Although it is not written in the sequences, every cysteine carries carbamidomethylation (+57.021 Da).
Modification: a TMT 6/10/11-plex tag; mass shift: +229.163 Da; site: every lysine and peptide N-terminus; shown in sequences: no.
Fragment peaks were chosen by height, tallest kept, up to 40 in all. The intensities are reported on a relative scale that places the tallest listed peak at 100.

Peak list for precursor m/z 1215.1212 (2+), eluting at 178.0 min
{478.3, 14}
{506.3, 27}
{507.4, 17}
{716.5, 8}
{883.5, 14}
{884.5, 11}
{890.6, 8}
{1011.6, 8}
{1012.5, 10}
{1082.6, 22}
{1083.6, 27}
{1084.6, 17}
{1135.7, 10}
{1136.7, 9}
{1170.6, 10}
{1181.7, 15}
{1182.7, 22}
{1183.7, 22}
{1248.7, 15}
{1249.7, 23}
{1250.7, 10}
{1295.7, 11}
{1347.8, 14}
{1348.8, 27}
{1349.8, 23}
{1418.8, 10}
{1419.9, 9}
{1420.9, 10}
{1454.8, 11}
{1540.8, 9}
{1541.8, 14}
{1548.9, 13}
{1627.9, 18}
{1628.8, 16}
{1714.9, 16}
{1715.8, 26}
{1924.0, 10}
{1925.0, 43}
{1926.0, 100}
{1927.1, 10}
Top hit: FEPLSSSSALVAQGSLCSGFR
Confidence: 0.90
Modified residues: only the fixed ones; Formula: C103[13C]4H170N27[15N]O34S; Share of listed intensity explained: 34%; Cleavages seen: 8 of 20; Organism: Homo sapiens; Neutral mass: 2428.228 Da
Assigned peaks: 478.3 a(2); 506.3 b(2); 716.5 b(4); 883.5 y(8); 890.6 b(6); 1011.6 y(9); 1082.6 y(10); 1135.7 b(9); 1136.7 b(9) isotope; 1181.7 y(11); 1248.7 b(10); 1347.8 b(11); 1348.8 y(13)-NH3; 1349.8 y(13)-NH3 isotope; 1418.8 b(12); 1419.9 b(12) isotope; 1924.0 y(19)

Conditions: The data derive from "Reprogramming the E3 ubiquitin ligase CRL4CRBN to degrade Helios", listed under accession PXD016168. The sample comes from Homo sapiens. Proteolysis: trypsin. The peptide ions were fragmented by CID; the mass spectrometer was Orbitrap Fusion Lumos. Fragment m/z values are accurate only to about 0.5.